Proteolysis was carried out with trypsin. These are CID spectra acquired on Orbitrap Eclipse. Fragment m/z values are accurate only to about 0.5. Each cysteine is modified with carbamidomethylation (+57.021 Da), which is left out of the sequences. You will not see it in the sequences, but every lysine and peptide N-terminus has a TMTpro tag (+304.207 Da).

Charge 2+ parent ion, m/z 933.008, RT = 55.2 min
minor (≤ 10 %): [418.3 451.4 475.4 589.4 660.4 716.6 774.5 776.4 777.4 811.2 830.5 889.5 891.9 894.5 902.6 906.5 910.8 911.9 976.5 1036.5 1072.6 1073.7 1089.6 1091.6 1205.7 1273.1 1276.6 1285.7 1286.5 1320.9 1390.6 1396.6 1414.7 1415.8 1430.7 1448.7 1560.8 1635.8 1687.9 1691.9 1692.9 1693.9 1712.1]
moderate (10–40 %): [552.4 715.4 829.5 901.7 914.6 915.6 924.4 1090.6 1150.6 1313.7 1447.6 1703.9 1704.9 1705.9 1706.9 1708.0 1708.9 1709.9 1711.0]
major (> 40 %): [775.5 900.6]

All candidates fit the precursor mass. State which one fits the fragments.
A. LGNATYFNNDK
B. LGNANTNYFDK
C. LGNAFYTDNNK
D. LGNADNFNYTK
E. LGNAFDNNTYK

Answer: D
Matched b and y ions by option: 12 for A, 12 for B, 10 for C, 20 for D and 14 for E.

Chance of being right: 99%
What each peak is:
418.3: b1+
451.4: y1+
475.4: b2+
552.4: y2+
589.4: b3+
660.4: b4+
715.4: y3+
716.6: y3+ isotope
775.5: b5+
776.4: b5+ isotope
829.5: y4+
830.5: y4+ isotope
889.5: b6+
976.5: y5+
1036.5: b7+
1072.6: y6-H2O+
1073.7: y6-NH3+
1090.6: y6+
1091.6: y6+ isotope
1150.6: b8+
1205.7: y7+
1276.6: y8+
1285.7: a9+
1313.7: b9+
1390.6: y9+
1396.6: b10-H2O+
1414.7: b10+
1415.8: b10+ isotope
1430.7: y10-NH3+
1447.6: y10+
1448.7: y10+ isotope